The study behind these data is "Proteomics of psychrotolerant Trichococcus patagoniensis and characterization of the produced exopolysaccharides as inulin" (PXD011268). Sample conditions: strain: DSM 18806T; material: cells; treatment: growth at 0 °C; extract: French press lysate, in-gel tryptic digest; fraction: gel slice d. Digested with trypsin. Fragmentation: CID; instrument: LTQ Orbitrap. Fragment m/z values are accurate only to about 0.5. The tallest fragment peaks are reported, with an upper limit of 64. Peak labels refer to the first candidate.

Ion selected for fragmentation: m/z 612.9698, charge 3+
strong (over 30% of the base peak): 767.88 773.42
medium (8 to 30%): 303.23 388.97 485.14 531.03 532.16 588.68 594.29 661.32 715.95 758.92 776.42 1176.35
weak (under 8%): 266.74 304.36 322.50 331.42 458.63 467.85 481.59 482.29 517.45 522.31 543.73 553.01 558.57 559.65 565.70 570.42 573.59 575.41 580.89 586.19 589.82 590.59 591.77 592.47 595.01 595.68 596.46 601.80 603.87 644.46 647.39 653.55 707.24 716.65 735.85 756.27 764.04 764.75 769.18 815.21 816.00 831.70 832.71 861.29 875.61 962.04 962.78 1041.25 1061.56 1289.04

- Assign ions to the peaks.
  303.23 y2, 661.32 y6, 776.42 y7, 647.39 y12++, 715.95 y13++, 773.42 y14++, 815.21 b7, 1061.56 b9, 531.03 b9++, 1176.35 b10, 588.68 b10++, 767.88 b14++, 758.92 b14-H2O++, 388.97 y7++ or b3-H2O

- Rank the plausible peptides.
  1) YKDHGTLFVDEGGDKR: 0.99

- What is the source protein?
  AsnC family transcriptional regulator (C8U37_103101, A0A2T5IPG7), residues 144 to 159.

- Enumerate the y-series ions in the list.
  y2, y6, y7, y12, y13 and y14.